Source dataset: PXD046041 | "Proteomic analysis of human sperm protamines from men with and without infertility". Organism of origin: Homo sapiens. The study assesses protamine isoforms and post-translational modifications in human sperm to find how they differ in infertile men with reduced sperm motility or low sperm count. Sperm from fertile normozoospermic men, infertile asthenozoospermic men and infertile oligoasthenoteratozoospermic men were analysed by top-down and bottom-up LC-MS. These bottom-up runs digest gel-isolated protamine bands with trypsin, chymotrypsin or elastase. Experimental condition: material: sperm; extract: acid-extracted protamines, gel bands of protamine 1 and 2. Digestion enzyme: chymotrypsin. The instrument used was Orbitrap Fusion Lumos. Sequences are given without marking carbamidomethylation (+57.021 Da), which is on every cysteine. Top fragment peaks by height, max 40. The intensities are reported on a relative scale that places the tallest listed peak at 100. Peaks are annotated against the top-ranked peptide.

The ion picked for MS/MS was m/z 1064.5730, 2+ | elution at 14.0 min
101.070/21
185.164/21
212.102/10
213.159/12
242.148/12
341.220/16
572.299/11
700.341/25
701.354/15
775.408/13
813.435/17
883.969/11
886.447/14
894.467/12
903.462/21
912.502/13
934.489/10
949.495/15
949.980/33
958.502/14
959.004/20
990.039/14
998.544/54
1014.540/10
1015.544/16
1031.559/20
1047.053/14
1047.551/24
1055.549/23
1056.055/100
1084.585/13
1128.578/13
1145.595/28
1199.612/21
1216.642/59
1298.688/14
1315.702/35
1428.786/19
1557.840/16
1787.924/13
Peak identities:
775.408,y(6)
903.462,y(7) +Q
1031.559,y(8) +K
1145.595,y(9) +N
1216.642,y(10) +A
1315.702,y(11) +V
1428.786,y(12) +L
1557.840,y(13) +E
1787.924,y(15) +TE
894.467,y(15)^2+
958.502,y(16)^2+ +Q
213.159,b(2) +VL
341.220,b(3) +Q
700.341,b(6) +TEE
813.435,b(7) +L
912.502,b(8) +V
883.969,b(15)^2+
934.489,b(16)^2+ +T
998.544,b(17)^2+ +K
886.447,y(7)-NH3
1014.540,y(8)-NH3
1128.578,y(9)-NH3
1199.612,y(10)-NH3
1298.688,y(11)-NH3
949.495,y(16)-H2O^2+
949.980,y(16)-NH3^2+
990.039,b(17)-NH3^2+
185.164,a(2)
1055.549,parent-H2O^2+
1056.055,parent-NH3^2+
242.148,internal-LQ
101.070,immonium Q
959.004,y(16)^2+ iso1
Peptide call: VLQTEELVANKQQRETKN (firm, 99%)
Mods: none | Theoretical neutral mass: 2127.1284 Da | Error: +1.4 ppm | Share of listed intensity explained: 88% | Backbone bonds with an ion: 13 of 17 | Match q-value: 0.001 | Protein match: Semenogelin-1 (SEMG1, P04279) | Location: 195-212 | Taxon: Homo sapiens | Precursor neutral mass: 2127.131 Da | Order not shown by the fragments: V1-L2, T4-E5, Q13-E15